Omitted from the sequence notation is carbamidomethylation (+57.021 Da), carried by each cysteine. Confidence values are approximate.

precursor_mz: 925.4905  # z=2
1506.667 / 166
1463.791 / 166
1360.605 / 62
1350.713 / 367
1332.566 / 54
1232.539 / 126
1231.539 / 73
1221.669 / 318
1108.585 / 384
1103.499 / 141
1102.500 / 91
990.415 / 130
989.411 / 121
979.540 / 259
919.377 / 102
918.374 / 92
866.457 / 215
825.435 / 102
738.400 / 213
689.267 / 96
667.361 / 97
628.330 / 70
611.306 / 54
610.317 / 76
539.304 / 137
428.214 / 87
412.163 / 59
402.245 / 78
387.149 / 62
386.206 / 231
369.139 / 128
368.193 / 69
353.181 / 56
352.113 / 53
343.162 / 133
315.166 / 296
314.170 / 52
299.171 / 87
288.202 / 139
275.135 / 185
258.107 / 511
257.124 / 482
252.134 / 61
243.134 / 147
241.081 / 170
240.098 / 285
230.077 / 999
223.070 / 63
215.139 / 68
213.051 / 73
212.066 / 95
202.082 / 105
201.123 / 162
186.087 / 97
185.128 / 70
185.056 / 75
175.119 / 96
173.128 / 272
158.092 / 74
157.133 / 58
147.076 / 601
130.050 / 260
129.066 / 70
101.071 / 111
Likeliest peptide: TVNALEIELQAQHNLR isolated at M+1
Assignment confidence: tentative, 40%
Lower-ranked matches: none of these - tentative, 60%
Measured neutral mass: 1848.966 Da (M+1 peak)
Labelled peaks: 1108.585 y9 | 1350.713 y11 | 1221.669 y10 | 315.166 b3 | 173.128 a2 | 979.540 y8 | 386.206 b4 | 866.457 y7 | 738.400 y6 | 1463.791 y12 | 201.123 b2 | 288.202 y2 | 539.304 y4 | 101.071 Q immonium | 667.361 y5 | 175.119 y1 | 299.171 internal NAL | 428.214 internal NALE | 402.245 y3 | 610.317 b6-H2O | 158.092 y1-NH3 | 628.330 b6 | 368.193 b4-H2O | 611.306 b6-NH3 | 314.170 internal ALE

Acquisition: Origin (species): Homo sapiens. Conditions of this sample: material: tumor tissue; clinical group: adamantinomatous craniopharyngioma. Proteolysis was carried out with trypsin. MS instrument: Q Exactive Plus | fragmentation: HCD.